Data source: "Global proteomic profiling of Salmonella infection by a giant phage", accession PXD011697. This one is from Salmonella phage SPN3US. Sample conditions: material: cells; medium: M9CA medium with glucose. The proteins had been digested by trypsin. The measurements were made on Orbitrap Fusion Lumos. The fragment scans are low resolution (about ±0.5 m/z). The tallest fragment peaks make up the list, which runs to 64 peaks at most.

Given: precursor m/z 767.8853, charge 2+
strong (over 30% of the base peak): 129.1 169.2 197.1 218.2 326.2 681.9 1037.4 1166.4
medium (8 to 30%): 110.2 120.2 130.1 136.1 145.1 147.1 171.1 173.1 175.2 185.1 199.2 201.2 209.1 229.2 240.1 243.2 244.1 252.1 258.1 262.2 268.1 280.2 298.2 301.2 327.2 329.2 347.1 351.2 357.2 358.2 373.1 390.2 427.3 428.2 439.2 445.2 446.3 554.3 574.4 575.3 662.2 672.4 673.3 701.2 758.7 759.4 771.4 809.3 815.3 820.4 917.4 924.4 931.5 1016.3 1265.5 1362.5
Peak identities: y(2) +KA = 218.2, y(3) +E = 347.1, y(4) +V = 446.3, y(6) +SQ(+0.98) = 662.2, y(7) +F = 809.3, y(8) +D = 924.4, y(9) +L = 1037.4, y(10) +E = 1166.4, y(11) +V = 1265.5, y(12) +P = 1362.5, y(12)++ = 681.9, b(2) +AT = 173.1, y(3)-H2O = 329.2, y(4)-H2O = 428.2, b(3)-H2O = 252.1, b(4)-H2O = 351.2, a(2) = 145.1, prec-H2O++ = 758.7, imm. F = 120.2
Interpretation: ATPVELDFSQ(+0.98)VEKA
Confidence: 98%
Other possibilities: none close
Mods: deamidation on Q10
Molecular formula: C68H107N15O25
Calculated mass: 1533.7563 Da
Mass error: -0.1 ppm
Matched intensity: 33%
Bonds covered: 10 of 13
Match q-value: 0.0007
Stretches of unproven order: A1-T2, S9-Q10, K13-A14